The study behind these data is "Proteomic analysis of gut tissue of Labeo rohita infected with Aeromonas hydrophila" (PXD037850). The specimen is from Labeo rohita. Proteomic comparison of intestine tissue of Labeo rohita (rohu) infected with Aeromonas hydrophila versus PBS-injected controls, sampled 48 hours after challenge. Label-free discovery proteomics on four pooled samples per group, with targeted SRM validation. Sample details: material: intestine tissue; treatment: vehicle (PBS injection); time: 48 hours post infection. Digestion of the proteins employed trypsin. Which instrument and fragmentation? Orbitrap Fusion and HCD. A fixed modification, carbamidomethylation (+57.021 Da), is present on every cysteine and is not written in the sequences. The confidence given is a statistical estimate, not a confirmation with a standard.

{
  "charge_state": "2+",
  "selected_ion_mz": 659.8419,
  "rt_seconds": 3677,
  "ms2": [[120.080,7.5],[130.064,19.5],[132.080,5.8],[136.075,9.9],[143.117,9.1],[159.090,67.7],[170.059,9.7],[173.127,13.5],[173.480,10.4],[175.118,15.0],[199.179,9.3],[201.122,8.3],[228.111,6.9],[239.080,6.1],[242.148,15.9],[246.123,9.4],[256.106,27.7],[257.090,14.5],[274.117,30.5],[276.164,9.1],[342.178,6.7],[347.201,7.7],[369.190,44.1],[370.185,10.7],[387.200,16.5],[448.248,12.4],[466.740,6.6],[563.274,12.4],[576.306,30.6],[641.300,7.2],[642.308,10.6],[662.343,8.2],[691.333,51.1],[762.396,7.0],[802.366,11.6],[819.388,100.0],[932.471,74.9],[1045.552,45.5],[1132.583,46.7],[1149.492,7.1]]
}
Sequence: WSLLQDQTATR
Est. probability: 0.99
Elemental formula: C57H91N17O19; Calculated mass: 1317.6677 Da; Bond coverage: 10 of 10; Observed mass: 1317.669 Da
Fragment ions:
819.388 y7
932.471 y8
159.090 imm. W
691.333 y6
1132.583 y10
1045.552 y9
369.190 b3-H2O
576.306 y5
274.117 b2
256.106 b2-H2O
387.200 b3
242.148 int. LQ
175.118 y1
173.127 int. SL-CO
448.248 y4
802.366 y7-NH3
246.123 a2
276.164 y2
201.122 int. SL
347.201 y3
466.740 y8²⁺